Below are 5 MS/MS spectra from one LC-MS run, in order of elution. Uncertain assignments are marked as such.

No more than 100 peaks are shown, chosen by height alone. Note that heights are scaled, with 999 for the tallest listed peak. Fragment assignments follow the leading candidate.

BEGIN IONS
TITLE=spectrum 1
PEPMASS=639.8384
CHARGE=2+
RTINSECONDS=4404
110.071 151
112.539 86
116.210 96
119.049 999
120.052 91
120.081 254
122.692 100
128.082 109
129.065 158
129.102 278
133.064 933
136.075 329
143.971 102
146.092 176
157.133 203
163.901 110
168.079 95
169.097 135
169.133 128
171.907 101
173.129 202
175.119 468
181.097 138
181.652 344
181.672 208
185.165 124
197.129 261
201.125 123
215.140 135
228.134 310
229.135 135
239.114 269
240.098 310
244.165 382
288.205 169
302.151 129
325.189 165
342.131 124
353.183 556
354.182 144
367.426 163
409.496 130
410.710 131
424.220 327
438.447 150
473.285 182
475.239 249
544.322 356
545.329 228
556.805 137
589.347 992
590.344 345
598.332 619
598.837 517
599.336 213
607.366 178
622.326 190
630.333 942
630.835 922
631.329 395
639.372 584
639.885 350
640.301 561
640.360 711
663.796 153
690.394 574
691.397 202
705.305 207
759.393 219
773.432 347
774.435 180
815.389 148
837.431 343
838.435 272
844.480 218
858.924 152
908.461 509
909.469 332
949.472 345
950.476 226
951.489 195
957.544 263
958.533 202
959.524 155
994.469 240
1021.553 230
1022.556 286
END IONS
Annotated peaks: 175.12: y1 +R; 288.21: y2 +L; 589.35: y5 +PGF; 690.39: y6 +T; 837.43: y7 +M[Oxidation]; 908.46: y8 +A; 1021.55: y9 +L; 773.43: y7-CH4SO; 410.71: y7-NH3²⁺; 239.11: b2-H2O; 240.10: b2-NH3; 353.18: b3-NH3; 424.22: b4-NH3; 630.33: prec-H2O²⁺; 302.15: int(PGF); 120.08: immonium F; 630.84: prec-H2O²⁺ isotope; 691.40: y6 isotope; 774.44: y7-CH4SO isotope; 838.44: y7 isotope; 909.47: y8 isotope; 1022.56: y9 isotope
ID: QQLAM[Oxidation]TPGFLR isolated at M+1 99%
Cleavages seen: 7 of 10 | Species: Mycobacterium tuberculosis | Precursor neutral mass: 1277.662 Da (M+1 peak)

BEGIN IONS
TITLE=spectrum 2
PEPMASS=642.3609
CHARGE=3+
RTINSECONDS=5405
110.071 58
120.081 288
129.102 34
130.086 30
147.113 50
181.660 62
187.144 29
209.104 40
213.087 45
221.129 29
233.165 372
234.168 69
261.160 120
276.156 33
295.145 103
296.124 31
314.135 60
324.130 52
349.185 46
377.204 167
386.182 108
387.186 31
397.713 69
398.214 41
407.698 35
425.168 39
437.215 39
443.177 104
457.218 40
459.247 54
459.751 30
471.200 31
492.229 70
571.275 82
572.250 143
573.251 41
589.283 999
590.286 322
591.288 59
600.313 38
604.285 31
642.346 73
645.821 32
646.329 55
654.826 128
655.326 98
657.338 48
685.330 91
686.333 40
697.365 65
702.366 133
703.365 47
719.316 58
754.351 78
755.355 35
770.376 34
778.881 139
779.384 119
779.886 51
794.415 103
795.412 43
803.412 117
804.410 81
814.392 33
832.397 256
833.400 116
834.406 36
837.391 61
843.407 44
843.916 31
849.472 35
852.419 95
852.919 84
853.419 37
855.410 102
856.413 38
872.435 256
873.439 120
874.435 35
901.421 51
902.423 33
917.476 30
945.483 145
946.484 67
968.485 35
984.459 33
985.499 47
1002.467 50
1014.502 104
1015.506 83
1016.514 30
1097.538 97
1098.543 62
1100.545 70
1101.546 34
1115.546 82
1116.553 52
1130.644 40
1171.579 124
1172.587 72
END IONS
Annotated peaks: 600.31: y5; 697.37: y6 +P; 349.19: y6²⁺; 794.42: y7 +P; 397.71: y7²⁺; 849.47: b8; 1130.64: b11 +PIA; 110.07: immonium H; 398.21: y7²⁺ isotope; 795.41: y7 isotope
ID: SIGVEHILPIAPPPQEAR isolated at M+1 20%; else DGGTQLELSIRVRGLGPR isolated at M+1 15%
Precursor neutral mass: 1924.061 Da (M+1 peak)

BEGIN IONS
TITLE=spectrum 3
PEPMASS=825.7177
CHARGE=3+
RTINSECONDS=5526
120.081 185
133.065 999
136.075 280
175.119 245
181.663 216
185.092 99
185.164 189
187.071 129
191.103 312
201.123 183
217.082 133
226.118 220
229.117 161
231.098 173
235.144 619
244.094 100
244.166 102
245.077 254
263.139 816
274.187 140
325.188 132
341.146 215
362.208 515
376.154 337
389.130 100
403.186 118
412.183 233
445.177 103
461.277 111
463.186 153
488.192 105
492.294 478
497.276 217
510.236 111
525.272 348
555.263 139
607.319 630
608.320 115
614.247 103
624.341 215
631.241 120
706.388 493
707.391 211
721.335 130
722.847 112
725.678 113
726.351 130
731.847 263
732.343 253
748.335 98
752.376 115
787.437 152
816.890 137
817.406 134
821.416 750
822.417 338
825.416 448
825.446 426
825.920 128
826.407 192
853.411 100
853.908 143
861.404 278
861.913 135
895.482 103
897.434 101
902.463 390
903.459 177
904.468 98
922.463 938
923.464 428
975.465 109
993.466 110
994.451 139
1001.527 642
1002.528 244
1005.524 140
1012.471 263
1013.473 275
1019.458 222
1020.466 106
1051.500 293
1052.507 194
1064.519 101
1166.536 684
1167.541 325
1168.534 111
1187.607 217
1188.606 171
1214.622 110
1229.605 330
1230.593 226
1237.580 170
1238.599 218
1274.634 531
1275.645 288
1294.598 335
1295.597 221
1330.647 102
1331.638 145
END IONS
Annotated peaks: 175.12: y1 +R; 274.19: y2 +V; 492.29: y4 +FA; 607.32: y5 +D; 706.39: y6 +V; 821.42: y7 +D; 922.46: y8 +T; 1051.50: y9 +E; 1166.54: y10 +D; 1294.60: y12 +GA; 731.85: y14²⁺ +PA; 263.14: b2 +YV; 362.21: b3 +V; 525.27: b4 +Y; 624.34: b5 +V; 897.43: b8 +ADS; 1012.47: b9 +D; 1237.58: b12 +PAG; 722.85: y14-H2O²⁺; 994.45: b9-H2O; 235.14: a2; 497.28: a4; 187.07: int(AD); 217.08: int(TD); 226.12: int(PAG); 231.10: int(ET); 244.09: int(GAD); 245.08: int(DE); 341.15: int(DPAG); 389.13: int(ADSD); 412.18: int(PAGAD); 461.28: int(VVYV); 120.08: immonium F; 136.08: immonium Y; 608.32: y5 isotope; 707.39: y6 isotope; 732.34: y14²⁺ isotope; 822.42: y7 isotope; 923.46: y8 isotope; 1013.47: b9 isotope; 1052.51: y9 isotope; 1167.54: y10 isotope; 1295.60: y12 isotope
ID: YVVYVADSDPAGADETDVDFAVR isolated at M+1 99%
Cleavages seen: 17 of 22 | Species: Mycobacterium tuberculosis | Precursor neutral mass: 2474.131 Da (M+1 peak)

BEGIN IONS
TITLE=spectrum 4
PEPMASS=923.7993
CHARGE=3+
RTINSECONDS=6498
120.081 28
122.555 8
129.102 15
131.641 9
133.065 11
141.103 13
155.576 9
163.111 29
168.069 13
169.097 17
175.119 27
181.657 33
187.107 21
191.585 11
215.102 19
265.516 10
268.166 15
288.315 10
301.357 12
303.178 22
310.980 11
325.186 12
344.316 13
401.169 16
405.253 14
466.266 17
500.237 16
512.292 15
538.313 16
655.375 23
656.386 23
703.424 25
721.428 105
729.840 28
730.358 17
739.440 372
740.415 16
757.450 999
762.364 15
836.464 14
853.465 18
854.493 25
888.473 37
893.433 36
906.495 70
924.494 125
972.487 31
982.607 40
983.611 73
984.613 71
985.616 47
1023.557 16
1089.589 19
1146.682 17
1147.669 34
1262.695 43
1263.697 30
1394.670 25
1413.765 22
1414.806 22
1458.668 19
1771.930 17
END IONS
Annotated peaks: 175.12: y1 +R; 303.18: y2 +Q; 762.36: y6; 972.49: y8 +PL; 1458.67: y13; 729.84: y13²⁺; 215.10: b2 +DV; 401.17: b4 +AD; 500.24: b5 +V; 1394.67: y13-CH4SO; 187.11: a2
ID: DVADVLTATQLALPGGM[Oxidation]QPLW[Trp->Kynurenin]GPDQR 35%
Precursor neutral mass: 2768.376 Da

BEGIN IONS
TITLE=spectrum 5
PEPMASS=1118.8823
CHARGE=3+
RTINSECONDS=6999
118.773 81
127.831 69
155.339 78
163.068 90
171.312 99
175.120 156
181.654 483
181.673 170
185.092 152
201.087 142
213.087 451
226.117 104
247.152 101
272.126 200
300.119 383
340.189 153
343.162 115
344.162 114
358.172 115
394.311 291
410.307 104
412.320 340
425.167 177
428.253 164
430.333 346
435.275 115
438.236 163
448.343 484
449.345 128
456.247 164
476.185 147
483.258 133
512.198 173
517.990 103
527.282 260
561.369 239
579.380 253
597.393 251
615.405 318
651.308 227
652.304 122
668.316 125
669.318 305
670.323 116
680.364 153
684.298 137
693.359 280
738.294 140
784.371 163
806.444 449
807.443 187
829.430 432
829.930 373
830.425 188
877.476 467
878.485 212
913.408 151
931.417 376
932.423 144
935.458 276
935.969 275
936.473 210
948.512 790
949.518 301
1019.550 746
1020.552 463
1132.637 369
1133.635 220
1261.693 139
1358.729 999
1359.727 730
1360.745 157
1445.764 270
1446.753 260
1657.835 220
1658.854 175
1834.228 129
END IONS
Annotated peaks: 175.12: y1 +R; 435.28: y3 +FI; 693.36: y5 +EE; 806.44: y6 +L; 877.48: y7 +A; 948.51: y8 +A; 1019.55: y9 +A; 1132.64: y10 +L; 1261.69: y11 +E; 1358.73: y12 +P; 1445.76: y13 +S; 1657.84: y15 +PD; 829.43: y15²⁺; 935.46: y17²⁺ +PD; 201.09: b2 +EA; 272.13: b3 +A; 343.16: b4 +A; 456.25: b5 +L; 527.28: b6 +A; 784.37: b8 +EQ; 931.42: b9 +M[Oxidation]; 438.24: b5-H2O; 913.41: b9-H2O; 428.25: a5; 185.09: int(SP); 213.09: int(PD); 226.12: int(GAP); 300.12: int(PDS); 340.19: int(PEL); 344.16: int(M[Oxidation]PV); 425.17: int(PDPD); 483.26: int(PVTGAG); 512.20: int(PDPDS); 807.44: y6 isotope; 829.93: y15²⁺ isotope; 830.43: y15²⁺ 2nd isotope; 878.49: y7 isotope; 932.42: b9 isotope; 949.52: y8 isotope; 1020.55: y9 isotope; 1133.64: y10 isotope; 1359.73: y12 isotope
ID: EAAALAEQM[Oxidation]PVTGAGAPDPDSPELAAALEEFIR isolated at M+1 99%
Cleavages seen: 20 of 32 | Species: Mycobacterium tuberculosis | Precursor neutral mass: 3353.625 Da (M+1 peak)

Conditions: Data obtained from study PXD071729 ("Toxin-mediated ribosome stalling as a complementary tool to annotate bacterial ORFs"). Species: Mycobacterium tuberculosis H37Rv. The peptides come from proteins digested with trypsin. The data come from Orbitrap Eclipse.